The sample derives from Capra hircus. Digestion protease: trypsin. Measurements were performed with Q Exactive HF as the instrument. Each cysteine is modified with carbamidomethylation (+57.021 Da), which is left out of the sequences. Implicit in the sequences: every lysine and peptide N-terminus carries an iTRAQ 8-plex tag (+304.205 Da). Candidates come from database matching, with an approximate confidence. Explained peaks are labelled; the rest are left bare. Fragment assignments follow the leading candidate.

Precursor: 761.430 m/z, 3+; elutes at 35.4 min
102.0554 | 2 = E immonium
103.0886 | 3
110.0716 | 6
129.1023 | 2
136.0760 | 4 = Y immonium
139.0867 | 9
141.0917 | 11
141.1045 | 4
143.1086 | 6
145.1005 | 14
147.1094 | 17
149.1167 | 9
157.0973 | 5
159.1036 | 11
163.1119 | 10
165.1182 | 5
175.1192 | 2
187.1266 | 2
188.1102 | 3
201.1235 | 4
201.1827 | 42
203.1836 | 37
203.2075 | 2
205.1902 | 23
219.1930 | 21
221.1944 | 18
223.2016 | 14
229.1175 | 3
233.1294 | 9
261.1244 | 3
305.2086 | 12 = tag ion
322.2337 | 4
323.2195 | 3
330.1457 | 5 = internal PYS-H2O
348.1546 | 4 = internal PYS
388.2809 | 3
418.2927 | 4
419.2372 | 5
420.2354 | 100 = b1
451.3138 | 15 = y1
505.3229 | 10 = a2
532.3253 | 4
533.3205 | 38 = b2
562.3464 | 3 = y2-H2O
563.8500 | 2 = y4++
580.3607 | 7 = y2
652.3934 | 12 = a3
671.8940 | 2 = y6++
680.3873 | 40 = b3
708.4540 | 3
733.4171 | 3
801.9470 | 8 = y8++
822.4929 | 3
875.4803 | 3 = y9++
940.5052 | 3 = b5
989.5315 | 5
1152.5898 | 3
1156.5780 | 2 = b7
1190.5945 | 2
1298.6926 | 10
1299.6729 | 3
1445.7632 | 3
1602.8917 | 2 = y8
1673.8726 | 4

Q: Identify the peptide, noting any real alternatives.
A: DIFPYSENKEK - 0.99

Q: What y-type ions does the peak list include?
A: y1, y2, y4, y6, y8 and y9.

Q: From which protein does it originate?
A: PC4 and SFRS1-interacting protein (PSIP1, A0A452EWV0), residues 57 to 67 (not unique: other genes encoding it, 4).

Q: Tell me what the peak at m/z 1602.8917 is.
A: Identity of m/z 1602.8917: y8 - the last 8 residues (PYSENKEK), charge 1+.